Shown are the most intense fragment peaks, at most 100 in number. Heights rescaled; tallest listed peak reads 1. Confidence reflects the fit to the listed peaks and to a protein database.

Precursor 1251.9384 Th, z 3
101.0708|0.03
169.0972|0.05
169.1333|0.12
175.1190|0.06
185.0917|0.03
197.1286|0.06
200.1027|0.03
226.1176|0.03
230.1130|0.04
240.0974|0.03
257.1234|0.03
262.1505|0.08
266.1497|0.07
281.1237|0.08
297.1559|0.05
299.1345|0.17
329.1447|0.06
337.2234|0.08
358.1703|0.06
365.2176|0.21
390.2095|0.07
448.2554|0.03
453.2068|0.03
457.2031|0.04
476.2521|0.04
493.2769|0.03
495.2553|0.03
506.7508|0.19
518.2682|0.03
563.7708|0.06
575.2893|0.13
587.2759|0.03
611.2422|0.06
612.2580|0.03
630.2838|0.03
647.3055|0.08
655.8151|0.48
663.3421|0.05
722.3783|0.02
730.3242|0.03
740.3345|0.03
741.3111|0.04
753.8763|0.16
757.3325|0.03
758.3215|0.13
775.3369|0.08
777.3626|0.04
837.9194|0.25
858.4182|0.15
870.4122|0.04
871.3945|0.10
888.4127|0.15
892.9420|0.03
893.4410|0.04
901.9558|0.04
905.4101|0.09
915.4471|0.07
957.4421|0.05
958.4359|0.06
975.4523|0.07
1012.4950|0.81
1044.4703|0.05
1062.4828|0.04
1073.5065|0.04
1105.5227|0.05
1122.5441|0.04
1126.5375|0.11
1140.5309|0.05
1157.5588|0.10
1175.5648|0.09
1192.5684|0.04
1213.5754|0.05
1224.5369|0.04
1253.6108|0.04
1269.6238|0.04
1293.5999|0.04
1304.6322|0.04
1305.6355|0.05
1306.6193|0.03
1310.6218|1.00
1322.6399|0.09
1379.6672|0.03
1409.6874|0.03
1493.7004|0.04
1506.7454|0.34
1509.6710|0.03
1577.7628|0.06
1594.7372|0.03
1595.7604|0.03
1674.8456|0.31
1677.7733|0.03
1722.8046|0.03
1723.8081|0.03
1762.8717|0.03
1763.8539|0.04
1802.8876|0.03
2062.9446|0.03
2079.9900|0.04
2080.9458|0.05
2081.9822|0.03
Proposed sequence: QAEQGGGFLSSIFGNTQTQQPAPVPSNPGPWGQQSR, very strong
Formula: C163H245N49O54
Precursor mass error: +0.1 ppm
Intensity explained: 84%
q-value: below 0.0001
Observed mass: 3752.793 Da
Labelled peaks: 175.1190 y1, 262.1505 y2, 390.2095 y3, 518.2682 y4, 575.2893 y5, 858.4182 y7, 915.4471 y8, 1012.4950 y9, 506.7508 y9++, 1126.5375 y10, 563.7708 y10++, 1213.5754 y11, 1310.6218 y12, 655.8151 y12++, 1409.6874 y13, 1506.7454 y14, 753.8763 y14++, 1674.8456 y16, 837.9194 y16++, 1802.8876 y17, 901.9558 y17++, 200.1027 b2, 329.1447 b3, 457.2031 b4, 775.3369 b8, 888.4127 b9, 975.4523 b10, 1062.4828 b11, 1175.5648 b12, 1322.6399 b13, 1379.6672 b14, 1493.7004 b15, 1594.7372 b16, 1722.8046 b17, 2079.9900 b20, 1293.5999 y12-NH3, 647.3055 y12-NH3++, 892.9420 y17-H2O++, 893.4410 y17-NH3++, 1122.5441 y21-NH3++, 611.2422 b7-NH3, 757.3325 b8-H2O, 870.4122 b9-H2O, 871.3945 b9-NH3, 957.4421 b10-H2O, 1044.4703 b11-H2O, 1157.5588 b12-H2O, 1304.6322 b13-H2O, 2062.9446 b20-NH3, 101.0708 a1, 169.0972 int. PA, 169.1333 int. PV-CO, 185.0917 int. PS, 197.1286 int. PV, 226.1176 int. QP, 230.1130 int. TQ, 257.1234 int. QQ, 266.1497 int. PAP, 281.1237 int. PSN-H2O, 297.1559 int. QPA, 299.1345 int. PSN, 358.1703 int. QTQ, 365.2176 int. PAPV, 453.2068 int. PSNPG, 495.2553 int. PVPSN, 1305.6355 b13-H2O isotope, 1723.8081 b17 isotope

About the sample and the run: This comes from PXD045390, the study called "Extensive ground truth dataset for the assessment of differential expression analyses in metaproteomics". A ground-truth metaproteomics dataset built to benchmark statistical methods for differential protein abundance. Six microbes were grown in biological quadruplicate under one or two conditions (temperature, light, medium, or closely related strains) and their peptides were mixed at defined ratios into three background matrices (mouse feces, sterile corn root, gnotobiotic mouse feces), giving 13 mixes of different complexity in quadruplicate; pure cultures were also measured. Proteins were proteolysed with trypsin. Peptides were fragmented with HCD and the spectra were recorded on Orbitrap Exploris 480.